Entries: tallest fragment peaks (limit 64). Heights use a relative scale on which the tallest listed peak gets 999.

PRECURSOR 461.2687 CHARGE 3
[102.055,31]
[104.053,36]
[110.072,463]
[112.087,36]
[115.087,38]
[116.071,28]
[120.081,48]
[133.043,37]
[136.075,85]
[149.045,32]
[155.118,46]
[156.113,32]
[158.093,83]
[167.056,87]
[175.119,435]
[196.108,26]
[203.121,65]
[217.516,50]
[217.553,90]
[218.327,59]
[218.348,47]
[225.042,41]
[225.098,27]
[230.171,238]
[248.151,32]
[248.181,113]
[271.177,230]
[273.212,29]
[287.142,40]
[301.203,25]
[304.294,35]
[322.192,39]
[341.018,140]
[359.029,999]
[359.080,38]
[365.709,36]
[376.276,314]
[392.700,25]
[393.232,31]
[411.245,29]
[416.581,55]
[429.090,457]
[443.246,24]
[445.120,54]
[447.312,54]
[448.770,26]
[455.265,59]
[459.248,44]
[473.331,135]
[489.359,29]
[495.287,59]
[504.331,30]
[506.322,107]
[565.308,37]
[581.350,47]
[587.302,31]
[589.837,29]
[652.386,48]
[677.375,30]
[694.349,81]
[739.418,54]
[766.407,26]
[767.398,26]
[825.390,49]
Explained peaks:
- 175.119: y1 +R
- 411.245: y3 +VH
- 581.350: y5 +GI
- 652.386: y6 +A
- 739.418: y7 +S
- 495.287: y9²⁺ +IH
- 393.232: b1 +[+229.1629]-Y
- 506.322: b2 +I
- 322.192: b3²⁺ +H
- 365.709: b4²⁺ +S
- 158.093: y1-NH3
- 455.265: p-H2O³⁺
- 110.072: imm(H)
- 112.087: imm(R-NH3)
- 136.075: imm(Y)
- 230.171: whole tag
Peptide candidates:
- [+229.1629]-YIHSAGIVHR (0.99)
Formula: C60[13C]4H101N18[15N]O15
Bond coverage: 7 of 9
Protein: Mitogen-activated protein kinase 13 (Mapk13, Q9WTY9)
Protein positions: 140-149
Organism: Rattus norvegicus
Neutral mass: 1380.784 Da
Order taken from the database: G6-I7, V8-H9

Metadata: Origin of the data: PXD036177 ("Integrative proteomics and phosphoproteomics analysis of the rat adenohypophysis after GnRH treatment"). Organism of origin: Rattus norvegicus. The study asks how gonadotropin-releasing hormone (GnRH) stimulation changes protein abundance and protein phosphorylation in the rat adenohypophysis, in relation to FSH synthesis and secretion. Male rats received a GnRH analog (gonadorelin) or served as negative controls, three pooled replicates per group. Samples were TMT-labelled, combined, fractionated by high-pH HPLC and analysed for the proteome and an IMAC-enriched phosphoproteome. Sample details: material: adenohypophysis; multiplexed conditions: negative control and GnRH (gonadorelin) treated. The digest was prepared with trypsin. Fragmentation was carried out by HCD, with Q Exactive HF as the instrument.